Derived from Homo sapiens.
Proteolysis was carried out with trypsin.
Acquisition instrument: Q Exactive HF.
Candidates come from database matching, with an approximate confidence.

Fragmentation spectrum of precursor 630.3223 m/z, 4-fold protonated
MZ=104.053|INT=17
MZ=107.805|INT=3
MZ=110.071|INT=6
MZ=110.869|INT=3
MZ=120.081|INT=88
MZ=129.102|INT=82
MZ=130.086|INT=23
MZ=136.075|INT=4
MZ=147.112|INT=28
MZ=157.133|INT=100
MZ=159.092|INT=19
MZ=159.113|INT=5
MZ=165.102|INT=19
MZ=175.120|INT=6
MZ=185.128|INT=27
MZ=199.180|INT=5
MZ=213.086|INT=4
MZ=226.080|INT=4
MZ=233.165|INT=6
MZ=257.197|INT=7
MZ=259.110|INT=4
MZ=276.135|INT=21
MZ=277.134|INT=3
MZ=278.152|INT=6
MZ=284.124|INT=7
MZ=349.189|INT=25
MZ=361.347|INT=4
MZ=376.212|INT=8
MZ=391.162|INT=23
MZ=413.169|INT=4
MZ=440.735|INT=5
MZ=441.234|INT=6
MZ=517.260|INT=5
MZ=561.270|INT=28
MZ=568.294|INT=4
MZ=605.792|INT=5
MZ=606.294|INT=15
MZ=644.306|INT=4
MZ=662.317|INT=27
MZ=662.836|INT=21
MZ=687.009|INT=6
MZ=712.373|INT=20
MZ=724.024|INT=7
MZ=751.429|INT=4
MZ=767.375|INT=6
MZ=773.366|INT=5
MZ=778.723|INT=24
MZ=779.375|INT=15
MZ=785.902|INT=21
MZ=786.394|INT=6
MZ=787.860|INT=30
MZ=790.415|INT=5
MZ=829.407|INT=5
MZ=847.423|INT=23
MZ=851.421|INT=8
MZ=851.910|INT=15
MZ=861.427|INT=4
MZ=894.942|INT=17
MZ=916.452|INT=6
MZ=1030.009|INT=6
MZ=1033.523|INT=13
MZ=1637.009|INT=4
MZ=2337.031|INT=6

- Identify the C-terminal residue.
  K, that is, lysine.

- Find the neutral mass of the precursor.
  2517.260 Da. Working: subtract the proton mass 1.00728 from the m/z, then multiply by 4.

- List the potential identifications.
  ALFQDIKKPAEDEWGKTPDAMK
P(correct): 0.99

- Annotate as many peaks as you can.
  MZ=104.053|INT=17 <immonium M>
MZ=107.805|INT=3 <?>
MZ=110.071|INT=6 <?>
MZ=110.869|INT=3 <?>
MZ=120.081|INT=88 <immonium F>
MZ=129.102|INT=82 <y1-18>
MZ=130.086|INT=23 <y1-17>
MZ=136.075|INT=4 <?>
MZ=147.112|INT=28 <y1>
MZ=157.133|INT=100 <a2>
MZ=159.092|INT=19 <immonium W>
MZ=159.113|INT=5 <?>
MZ=165.102|INT=19 <?>
MZ=175.120|INT=6 <?>
MZ=185.128|INT=27 <b2>
MZ=199.180|INT=5 <?>
MZ=213.086|INT=4 <int. PD>
MZ=226.080|INT=4 <?>
MZ=233.165|INT=6 <?>
MZ=257.197|INT=7 <int. KK>
MZ=259.110|INT=4 <?>
MZ=276.135|INT=21 <int. FQ>
MZ=277.134|INT=3 <?>
MZ=278.152|INT=6 <y2>
MZ=284.124|INT=7 <int. PDA>
MZ=349.189|INT=25 <y3>
MZ=361.347|INT=4 <?>
MZ=376.212|INT=8 <?>
MZ=391.162|INT=23 <int. FQD>
MZ=413.169|INT=4 <int. PAED>
MZ=440.735|INT=5 <?>
MZ=441.234|INT=6 <?>
MZ=517.260|INT=5 <y9^2>
MZ=561.270|INT=28 <y5>
MZ=568.294|INT=4 <?>
MZ=605.792|INT=5 <?>
MZ=606.294|INT=15 <?>
MZ=644.306|INT=4 <y6-18>
MZ=662.317|INT=27 <y6>
MZ=662.836|INT=21 <?>
MZ=687.009|INT=6 <y18^3>
MZ=712.373|INT=20 <?>
MZ=724.024|INT=7 <b19^3>
MZ=751.429|INT=4 <?>
MZ=767.375|INT=6 <?>
MZ=773.366|INT=5 <?>
MZ=778.723|INT=24 <y20^3>
MZ=779.375|INT=15 <?>
MZ=785.902|INT=21 <?>
MZ=786.394|INT=6 <?>
MZ=787.860|INT=30 <y14^2>
MZ=790.415|INT=5 <y7>
MZ=829.407|INT=5 <?>
MZ=847.423|INT=23 <y8>
MZ=851.421|INT=8 <?>
MZ=851.910|INT=15 <y15^2>
MZ=861.427|INT=4 <?>
MZ=894.942|INT=17 <?>
MZ=916.452|INT=6 <?>
MZ=1030.009|INT=6 <y18^2>
MZ=1033.523|INT=13 <y9>
MZ=1637.009|INT=4 <?>
MZ=2337.031|INT=6 <?>

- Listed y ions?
  y1, y2, y3, y5, y6, y7, y8, y9, y14, y15, y18 and y20.

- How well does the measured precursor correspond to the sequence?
  The m/z should be 630.3216 in theory, so the error is +1.1 ppm.

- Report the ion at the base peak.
  Assignment for m/z 157.133: a2, i.e. the first 2 residues (AL), charge 1+, minus CO.

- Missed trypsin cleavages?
  2: after K7 and K16.